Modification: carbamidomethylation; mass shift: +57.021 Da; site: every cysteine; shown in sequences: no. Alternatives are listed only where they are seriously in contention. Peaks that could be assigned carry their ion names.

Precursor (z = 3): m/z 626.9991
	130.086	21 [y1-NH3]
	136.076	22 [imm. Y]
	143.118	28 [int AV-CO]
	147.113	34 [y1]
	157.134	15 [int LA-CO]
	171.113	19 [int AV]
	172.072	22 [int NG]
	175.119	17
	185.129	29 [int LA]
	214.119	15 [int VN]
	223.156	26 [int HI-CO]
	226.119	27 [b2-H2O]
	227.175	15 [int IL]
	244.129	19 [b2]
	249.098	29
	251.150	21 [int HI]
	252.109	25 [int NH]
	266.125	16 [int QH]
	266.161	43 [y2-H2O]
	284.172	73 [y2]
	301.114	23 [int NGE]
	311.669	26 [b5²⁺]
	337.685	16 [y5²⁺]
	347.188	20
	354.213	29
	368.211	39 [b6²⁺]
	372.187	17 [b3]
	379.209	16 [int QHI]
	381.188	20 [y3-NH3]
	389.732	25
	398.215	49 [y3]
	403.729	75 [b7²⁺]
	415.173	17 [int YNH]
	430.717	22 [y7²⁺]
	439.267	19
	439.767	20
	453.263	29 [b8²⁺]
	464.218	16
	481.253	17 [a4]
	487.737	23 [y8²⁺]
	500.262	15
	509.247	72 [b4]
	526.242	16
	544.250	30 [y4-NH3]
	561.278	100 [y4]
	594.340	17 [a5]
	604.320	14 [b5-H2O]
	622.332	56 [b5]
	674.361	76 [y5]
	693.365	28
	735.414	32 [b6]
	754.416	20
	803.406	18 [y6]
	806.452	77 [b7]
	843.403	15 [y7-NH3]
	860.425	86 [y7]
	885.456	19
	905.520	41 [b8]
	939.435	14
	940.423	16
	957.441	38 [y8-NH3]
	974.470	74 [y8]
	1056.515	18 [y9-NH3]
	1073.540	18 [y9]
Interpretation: DKQHILAVNGEIYNHK
Probability: 99%
Error: +0.4 ppm
Bonds covered: 14 of 15
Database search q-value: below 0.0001
From protein: asparagine synthase (glutamine-hydrolyzing) (asnB, B6EHL2)
Taxon: Aliivibrio salmonicida

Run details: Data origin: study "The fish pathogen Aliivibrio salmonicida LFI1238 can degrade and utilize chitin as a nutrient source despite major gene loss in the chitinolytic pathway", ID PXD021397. Organism of origin: Aliivibrio salmonicida LFI1238. The study tests whether the fish pathogen Aliivibrio salmonicida LFI1238 can degrade and use chitin despite gene decay in its chitinolytic pathway. Proteomics was done on cultures grown on beta-chitin as the sole carbon source, split into supernatant, cell pellet and substrate-bound fractions, to detect the chitinase and lytic polysaccharide monooxygenases. Sample details: strain: LFI1238; medium: minimal medium with 1% beta-chitin as sole carbon source; time: mid-exponential phase. Peptides were produced with trypsin as the protease. Mass spectrometer: Q Exactive. Fragmentation method: HCD.